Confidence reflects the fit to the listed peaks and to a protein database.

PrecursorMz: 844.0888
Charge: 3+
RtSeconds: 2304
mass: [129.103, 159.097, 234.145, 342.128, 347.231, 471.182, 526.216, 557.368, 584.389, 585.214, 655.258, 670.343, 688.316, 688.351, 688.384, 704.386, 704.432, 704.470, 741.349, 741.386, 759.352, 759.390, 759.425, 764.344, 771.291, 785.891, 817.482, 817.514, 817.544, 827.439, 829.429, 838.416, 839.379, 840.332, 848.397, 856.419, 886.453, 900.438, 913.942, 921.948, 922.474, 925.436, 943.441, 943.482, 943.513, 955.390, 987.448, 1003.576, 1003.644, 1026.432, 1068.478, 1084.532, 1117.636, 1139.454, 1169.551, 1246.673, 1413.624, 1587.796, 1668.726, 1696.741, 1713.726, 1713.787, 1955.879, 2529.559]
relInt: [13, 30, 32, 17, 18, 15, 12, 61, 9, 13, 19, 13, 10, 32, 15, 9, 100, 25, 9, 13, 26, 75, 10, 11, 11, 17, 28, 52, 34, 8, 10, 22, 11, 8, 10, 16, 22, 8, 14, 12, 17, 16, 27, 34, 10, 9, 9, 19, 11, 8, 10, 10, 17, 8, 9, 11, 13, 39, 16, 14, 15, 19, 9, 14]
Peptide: KTEESIAPSPEDENWIFPLISK (high)
Calculated mass: 2529.2639 Da
Mass error: -7.6 ppm
Explained intensity: 60%
Cleavages seen: 12 of 21
Neutral mass: 2529.245 Da
Interpreted peaks:
129.103 → y1-H2O
234.145 → y2
342.128 → int. PED
347.231 → y3
526.216 → int. PSPED
557.368 → y5
585.214 → int. PEDEN
655.258 → int. PSPEDE
670.343 → b6-H2O
688.351 → b6
704.432 → y6
741.386 → b7-H2O
759.390 → b7
764.344 → b14²⁺
771.291 → int. PEDENW
785.891 → y13-NH3²⁺
817.514 → y7
838.416 → precursor-NH3³⁺
886.453 → y15²⁺
913.942 → b16²⁺
943.482 → b9
987.448 → b17²⁺
1117.636 → y9
1169.551 → b11
1246.673 → y10
1413.624 → b13
1587.796 → y13
1696.741 → b15-NH3
1713.787 → b15
1955.879 → b17-H2O

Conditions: Source species: Opisthorchis viverrini. Recorded for this sample: material: 120k extracellular vesicles from adult worm excretory/secretory products; medium: RPMI 1640 with 1% glucose; extract: surface peptides (trypsin shaving). Enzymatic digestion was performed using trypsin. Recorded on TripleTOF 6600.